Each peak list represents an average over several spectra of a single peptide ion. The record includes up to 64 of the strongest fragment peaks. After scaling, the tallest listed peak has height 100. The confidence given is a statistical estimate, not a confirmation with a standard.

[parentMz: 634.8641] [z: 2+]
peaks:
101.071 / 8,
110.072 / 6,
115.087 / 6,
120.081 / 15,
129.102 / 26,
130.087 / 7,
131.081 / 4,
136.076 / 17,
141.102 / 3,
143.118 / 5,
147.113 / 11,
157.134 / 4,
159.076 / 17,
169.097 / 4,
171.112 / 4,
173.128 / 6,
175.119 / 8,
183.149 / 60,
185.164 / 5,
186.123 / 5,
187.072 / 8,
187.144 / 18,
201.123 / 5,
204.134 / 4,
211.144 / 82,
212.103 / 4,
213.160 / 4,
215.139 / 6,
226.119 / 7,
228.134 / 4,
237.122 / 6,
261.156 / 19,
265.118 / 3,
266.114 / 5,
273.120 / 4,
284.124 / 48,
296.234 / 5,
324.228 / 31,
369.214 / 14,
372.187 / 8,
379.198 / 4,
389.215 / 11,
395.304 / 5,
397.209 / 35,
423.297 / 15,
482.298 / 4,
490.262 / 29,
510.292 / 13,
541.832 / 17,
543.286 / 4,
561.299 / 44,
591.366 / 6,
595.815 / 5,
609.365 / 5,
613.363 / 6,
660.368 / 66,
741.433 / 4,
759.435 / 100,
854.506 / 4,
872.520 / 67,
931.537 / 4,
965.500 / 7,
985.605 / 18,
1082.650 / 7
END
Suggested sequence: DAPLIVVATQGGK - near certain, 99%
PTMs: none; Chemical formula: C56H97N15O18; Intensity explained: 83%; Protein: Pyruvate kinase I (pykF, P0AD61); Location: 370-382; Organism: Escherichia coli
Annotation:
m/z 101.071: immonium Q
m/z 129.102: y_1-18
m/z 130.087: y_1-17
m/z 141.102: int(AP-28)
m/z 143.118: int(VA-28)
m/z 147.113: y_1
m/z 159.076: a_2
m/z 169.097: int(AP)
m/z 171.112: int(VA)
m/z 183.149: int(PL-28)
m/z 185.164: int(IV-28)
m/z 186.123: y_2-18
m/z 187.072: b_2
m/z 204.134: y_2
m/z 211.144: int(PL)
m/z 213.160: int(IV)
m/z 261.156: y_3
m/z 266.114: b_3-18
m/z 284.124: b_3
m/z 324.228: int(PLI)
m/z 369.214: a_4
m/z 372.187: y_4-17
m/z 379.198: b_4-18
m/z 389.215: y_4
m/z 397.209: b_4
m/z 423.297: int(PLIV)
m/z 482.298: a_5
m/z 490.262: y_5
m/z 510.292: b_5
m/z 541.832: y_11(2+)
m/z 543.286: y_6-18
m/z 561.299: y_6
m/z 609.365: b_6
m/z 660.368: y_7
m/z 759.435: y_8
m/z 854.506: y_9-18
m/z 872.520: y_9
m/z 985.605: y_10
m/z 1082.650: y_11

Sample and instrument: Species: Escherichia coli. Fragment ions were generated by HCD.